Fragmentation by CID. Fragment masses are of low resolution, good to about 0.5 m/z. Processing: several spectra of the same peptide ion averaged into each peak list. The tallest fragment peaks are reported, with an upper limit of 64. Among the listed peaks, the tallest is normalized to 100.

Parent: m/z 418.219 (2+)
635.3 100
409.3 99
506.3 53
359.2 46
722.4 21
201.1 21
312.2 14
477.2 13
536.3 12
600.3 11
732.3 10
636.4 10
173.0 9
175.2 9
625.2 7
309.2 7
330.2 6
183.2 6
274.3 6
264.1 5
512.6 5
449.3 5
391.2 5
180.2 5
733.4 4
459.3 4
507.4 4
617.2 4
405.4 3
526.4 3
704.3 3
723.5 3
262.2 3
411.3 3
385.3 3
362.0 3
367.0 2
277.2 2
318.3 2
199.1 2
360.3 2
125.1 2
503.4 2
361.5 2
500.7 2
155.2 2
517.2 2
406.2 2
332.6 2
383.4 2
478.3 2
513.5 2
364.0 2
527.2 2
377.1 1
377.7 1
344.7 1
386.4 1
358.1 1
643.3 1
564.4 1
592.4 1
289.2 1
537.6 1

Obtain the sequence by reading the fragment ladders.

The uncharged mass of the precursor at m/z 418.219 (2+) is 834.423 Da.

The y ions, taken from the C-terminus, build up from water plus a proton (19.018):
y1 175.2: +156.2 = R
y2 262.2: +87.0 = S
y3 359.2: +97.0 = P
y4 506.3: +147.1 = F
y5 635.3: +129.0 = E
y6 722.4: +87.1 = S
Subtracting the last y ion from MH+: 113.0 = L/I

In the b series, reading runs from the N-terminus and begins at a proton (1.007):
b2 201.1: +200.1 = a gap (could be A + E, or C + P, or L/I + S, or T + V, in either order)
b3 330.2: +129.1 = E
b4 477.2: +147.0 = F
Taking water and the last b ion from MH+ leaves 340.2 = a gap of unknown composition

Calculated mass 834.424 Da; matched peptide LSEFPSR. The mass differences alone cannot distinguish L from I.

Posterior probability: 0.99
Fragment matches:
ion	m/z
a2	173.0
y1	175.2
b2-H2O	183.2
b2	201.1
y2	262.2
b3-H2O	312.2
b3	330.2
y3	359.2
y3 13C	360.3
parent-H2O 2+	409.3
a4	449.3
b4-H2O	459.3
b4	477.2
b4 13C	478.3
y4	506.3
y4 13C	507.4
y5	635.3
y5 13C	636.4
y6-H2O	704.3
y6	722.4
y6 13C	723.5